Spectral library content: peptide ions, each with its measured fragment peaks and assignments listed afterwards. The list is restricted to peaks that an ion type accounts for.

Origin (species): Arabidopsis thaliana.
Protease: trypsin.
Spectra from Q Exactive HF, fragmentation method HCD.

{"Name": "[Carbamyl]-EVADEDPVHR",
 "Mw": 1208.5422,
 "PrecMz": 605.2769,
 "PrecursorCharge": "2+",
 "data": [[102.056, 189, "immonium E"], [110.072, 316, "immonium H"], [143.118, 57, "int(VA-CO)"], [145.061, 232, "a1"], [171.112, 61, "int(VA)"], [173.056, 999, "b1"], [175.119, 448, "y1"], [197.128, 51, "int(PV)"], [244.131, 55, "a2"], [272.125, 583, "b2"], [312.179, 98, "y2"], [343.161, 75, "b3"], [469.718, 65, "y8++"], [508.299, 899, "y4"], [519.253, 88, "y9++"], [623.326, 102, "y5"], [752.371, 199, "y6"], [867.396, 456, "y7"], [938.436, 540, "y8"], [1037.504, 73, "y9"]]}
Estimated confidence: 0.90

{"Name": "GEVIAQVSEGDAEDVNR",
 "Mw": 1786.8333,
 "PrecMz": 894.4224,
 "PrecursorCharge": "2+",
 "data": [[175.119, 80, "y1"], [185.130, 36, "int(IA)"], [187.071, 240, "b2"], [200.103, 74, "int(AQ)"], [228.134, 60, "int(QV)"], [258.146, 54, "a3"], [286.140, 867, "b3"], [289.162, 89, "y2"], [313.187, 97, "int(IAQ)"], [371.229, 178, "a4"], [388.226, 68, "y3"], [399.224, 219, "b4"], [442.263, 77, "a5"], [470.261, 175, "b5"], [503.258, 95, "y4"], [598.322, 170, "b6"], [697.384, 94, "b7"], [703.339, 185, "y6"], [875.392, 351, "y8"], [1004.426, 191, "y9"], [1073.439, 72, "y10-H2O"], [1091.458, 999, "y10"], [1190.518, 428, "y11"], [1301.565, 61, "y12-NH3"], [1318.584, 228, "y12"], [1389.613, 364, "y13"]]}
Estimated confidence: 0.99

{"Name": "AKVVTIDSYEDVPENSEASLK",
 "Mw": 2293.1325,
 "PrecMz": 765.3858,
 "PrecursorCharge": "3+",
 "data": [[129.103, 105, "y1-H2O"], [136.076, 92, "immonium Y"], [147.112, 50, "y1"], [183.114, 20, "b2-NH3"], [199.107, 59, "int(PE-CO)"], [200.139, 105, "b2"], [227.103, 73, "int(PE)"], [260.198, 17, "y2"], [281.199, 22, "b3-H2O"], [299.208, 17, "b3"], [341.146, 30, "int(PEN)"], [347.229, 20, "y3"], [398.275, 88, "b4"], [408.142, 28, "int(YED)"], [418.266, 28, "y4"], [478.735, 22, "y9-H2O++"], [479.233, 41, "y9-NH3++"], [487.743, 692, "y9++"], [499.322, 16, "b5"], [594.398, 22, "b6-H2O"], [612.403, 67, "b6"], [628.256, 16, "int(PENSEA)"], [634.338, 21, "y6"], [748.386, 129, "y7"], [877.428, 99, "y8"], [957.457, 24, "y9-NH3"], [974.478, 999, "y9"], [977.516, 28, "b9"], [1106.565, 22, "b10"], [1188.573, 21, "y11"], [1221.599, 297, "b11"], [1302.650, 26, "b12-H2O"], [1320.674, 113, "b12"]]}
Estimated confidence: 0.99

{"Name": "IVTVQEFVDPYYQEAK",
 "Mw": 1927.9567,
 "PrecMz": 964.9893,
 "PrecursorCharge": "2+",
 "data": [[101.072, 59, "immonium Q"], [120.081, 95, "immonium F"], [129.102, 131, "y1-H2O"], [136.076, 83, "immonium Y"], [147.113, 78, "y1"], [185.164, 350, "a2"], [200.140, 66, "y2-H2O"], [201.123, 265, "y2-NH3"], [213.160, 441, "b2"], [218.151, 154, "y2"], [228.134, 158, "int(VQ)"], [258.108, 161, "int(QE)"], [296.196, 552, "b3-H2O"], [314.207, 576, "b3"], [329.182, 257, "y3-H2O"], [347.192, 85, "y3"], [357.178, 86, "int(VQE)"], [385.281, 79, "a4"], [395.265, 295, "b4-H2O"], [405.177, 102, "int(QEF)"], [413.276, 99, "b4"], [428.250, 29, "int(VTVQ)"], [457.243, 34, "y4-H2O"], [458.224, 195, "y4-NH3"], [475.255, 170, "y4"], [504.245, 32, "int(VQEF)"], [541.334, 57, "b5"], [552.247, 36, "int(PYYQ)"], [638.313, 154, "y5"], [670.377, 89, "b6"], [681.289, 65, "int(PYYQE)"], [749.847, 29, "y12-H2O++"], [799.429, 58, "b7-H2O"], [801.374, 29, "y6"], [817.450, 36, "b7"], [898.430, 999, "y7"], [1013.458, 502, "y8"], [1112.527, 325, "y9"], [1259.596, 355, "y10"], [1388.636, 239, "y11"], [1499.681, 185, "y12-NH3"], [1516.697, 188, "y12"]]}
Estimated confidence: 0.99

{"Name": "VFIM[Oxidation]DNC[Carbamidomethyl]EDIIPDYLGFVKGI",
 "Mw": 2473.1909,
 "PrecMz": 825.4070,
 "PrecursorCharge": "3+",
 "data": [[120.081, 148, "immonium F"], [136.075, 19, "immonium Y"], [219.149, 237, "a2"], [245.078, 18, "int(ED)"], [247.144, 314, "b2"], [261.126, 25, "int(IM[Oxidation])"], [360.230, 88, "b3"], [376.154, 25, "int(IM[Oxidation]D)"], [405.108, 38, "int(C[Carbamidomethyl]ED)"], [408.194, 23, "int(FIM[Oxidation])"], [507.266, 62, "b4"], [519.152, 29, "int(DNC[Carbamidomethyl]E)"], [554.811, 592, "y10++"], [611.354, 47, "y11++"], [622.293, 32, "b5"], [719.301, 19, "b6-NH3"], [736.334, 27, "b6"], [896.352, 24, "b7"], [926.958, 32, "y16++"], [984.487, 51, "y17++"], [1007.388, 39, "b8-H2O"], [1011.565, 60, "y9"], [1025.995, 20, "y18-CH4SO++"], [1057.997, 61, "y18++"], [1091.594, 19, "y10-NH3"], [1108.615, 999, "y10"], [1114.550, 47, "y19++"], [1140.436, 225, "b9"], [1221.697, 78, "y11"], [1225.527, 23, "a10"], [1235.500, 19, "b10-H2O"], [1253.517, 99, "b10"]]}
Estimated confidence: 0.99

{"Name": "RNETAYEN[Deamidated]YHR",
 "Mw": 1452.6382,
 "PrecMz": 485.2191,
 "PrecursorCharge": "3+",
 "data": [[102.056, 77, "immonium E"], [110.072, 175, "immonium H"], [136.076, 999, "immonium Y"], [158.094, 44, "y1-NH3"], [175.119, 289, "y1"], [242.119, 53, "b4-H2O++"], [271.151, 45, "b2"], [312.178, 51, "y2"], [351.151, 47, "y5-H2O++"], [400.194, 78, "b3"], [475.242, 297, "y3"], [483.230, 57, "b4-H2O"], [501.241, 163, "b4"], [544.285, 154, "a5"], [572.278, 623, "b5"], [590.267, 332, "y4"], [701.297, 55, "y5-H2O"], [719.308, 353, "y5"], [735.343, 186, "b6"], [882.376, 59, "y6"]]}
Estimated confidence: 0.99